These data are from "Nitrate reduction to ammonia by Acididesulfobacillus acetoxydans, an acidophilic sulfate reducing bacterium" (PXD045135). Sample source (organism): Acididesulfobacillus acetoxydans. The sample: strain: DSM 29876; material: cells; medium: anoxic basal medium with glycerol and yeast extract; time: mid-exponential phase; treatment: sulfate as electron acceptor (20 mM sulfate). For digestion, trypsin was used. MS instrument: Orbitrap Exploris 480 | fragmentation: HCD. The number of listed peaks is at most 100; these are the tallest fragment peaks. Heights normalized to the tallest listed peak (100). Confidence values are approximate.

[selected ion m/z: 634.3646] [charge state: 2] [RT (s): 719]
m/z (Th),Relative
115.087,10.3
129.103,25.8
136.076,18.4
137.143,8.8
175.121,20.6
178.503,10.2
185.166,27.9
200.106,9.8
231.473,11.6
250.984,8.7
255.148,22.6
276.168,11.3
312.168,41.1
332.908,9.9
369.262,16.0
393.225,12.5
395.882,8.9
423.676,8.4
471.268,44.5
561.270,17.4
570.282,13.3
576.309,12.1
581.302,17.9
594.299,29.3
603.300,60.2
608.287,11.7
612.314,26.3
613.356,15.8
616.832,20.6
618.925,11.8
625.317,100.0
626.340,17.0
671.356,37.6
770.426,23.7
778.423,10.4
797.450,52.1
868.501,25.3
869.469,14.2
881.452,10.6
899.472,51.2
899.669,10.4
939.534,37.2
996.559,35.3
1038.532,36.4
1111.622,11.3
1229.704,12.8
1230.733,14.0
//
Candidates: {"VLREVAEAAGPR": "99%"}
Molecular formula: C54H94N18O17; Monoisotopic mass: 1266.7044 Da; Precursor mass error: +8.1 ppm; Matched intensity: 47%; Cleavages seen: 8 of 11; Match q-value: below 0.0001; Source protein: Farnesyl diphosphate synthase (DEACI_2516, A0A8S0XC72); Protein positions: 138-149; Neutral mass: 1266.715 Da
Peak assignments: 175.121 (y1); 471.268 (y5); 671.356 (y7); 770.426 (y8); 899.472 (y9); 369.262 (b3); 797.450 (b7); 868.501 (b8); 939.534 (b9); 996.559 (b10); 255.148 (y2-NH3); 312.168 (y3-NH3); 881.452 (y9-H2O); 1038.532 (y10-NH3); 576.309 (y11-NH3^2); 185.166 (a2); 200.106 (int AAG)